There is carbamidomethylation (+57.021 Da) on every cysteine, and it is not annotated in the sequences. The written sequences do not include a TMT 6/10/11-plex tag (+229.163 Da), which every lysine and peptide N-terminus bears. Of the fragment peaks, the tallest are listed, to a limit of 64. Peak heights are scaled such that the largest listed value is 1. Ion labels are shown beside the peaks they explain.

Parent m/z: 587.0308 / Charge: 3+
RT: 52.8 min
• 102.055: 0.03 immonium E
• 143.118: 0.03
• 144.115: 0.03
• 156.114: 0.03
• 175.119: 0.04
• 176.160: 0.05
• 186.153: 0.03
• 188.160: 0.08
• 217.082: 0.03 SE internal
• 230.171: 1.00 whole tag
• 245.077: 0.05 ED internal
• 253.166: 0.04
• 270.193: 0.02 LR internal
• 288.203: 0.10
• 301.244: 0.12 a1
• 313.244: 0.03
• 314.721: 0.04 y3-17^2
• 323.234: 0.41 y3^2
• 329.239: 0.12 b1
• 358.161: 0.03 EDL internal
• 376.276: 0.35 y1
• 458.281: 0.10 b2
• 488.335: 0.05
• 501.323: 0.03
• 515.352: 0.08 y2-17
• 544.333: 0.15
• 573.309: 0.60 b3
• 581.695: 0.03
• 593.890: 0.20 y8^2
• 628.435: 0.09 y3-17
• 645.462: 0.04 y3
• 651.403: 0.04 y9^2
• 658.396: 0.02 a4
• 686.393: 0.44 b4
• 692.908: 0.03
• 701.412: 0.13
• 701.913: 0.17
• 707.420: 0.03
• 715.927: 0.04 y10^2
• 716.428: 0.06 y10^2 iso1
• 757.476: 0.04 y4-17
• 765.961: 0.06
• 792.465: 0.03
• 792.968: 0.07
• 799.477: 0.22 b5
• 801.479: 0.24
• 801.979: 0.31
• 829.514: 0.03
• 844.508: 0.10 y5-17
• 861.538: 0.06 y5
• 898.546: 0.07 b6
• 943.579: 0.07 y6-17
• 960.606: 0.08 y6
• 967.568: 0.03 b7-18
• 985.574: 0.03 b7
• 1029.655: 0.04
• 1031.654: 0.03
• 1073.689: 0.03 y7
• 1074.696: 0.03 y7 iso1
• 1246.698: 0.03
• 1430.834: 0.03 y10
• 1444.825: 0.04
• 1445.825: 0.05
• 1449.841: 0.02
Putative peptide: VEDLIVSELRK
Confidence: 99%
PTMs: only the fixed ones
Backbone bonds with an ion: 9 of 10
Taxon: Mus musculus
Measured neutral mass: 1758.071 Da
Order not shown by the fragments: L9-R10

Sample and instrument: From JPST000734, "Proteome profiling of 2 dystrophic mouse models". organism=Mus musculus. The sample: strain: C57BL/6 background; material: tibialis anterior muscle; health: mixed: healthy and Duchenne muscular dystrophy models; time: 16 weeks of age; multiplexed genotypes: wild type, mdx, mdx52 (3 mice each); fraction: IEF fraction 57. Digested with trypsin. Fragmentation: HCD; instrument: Q Exactive.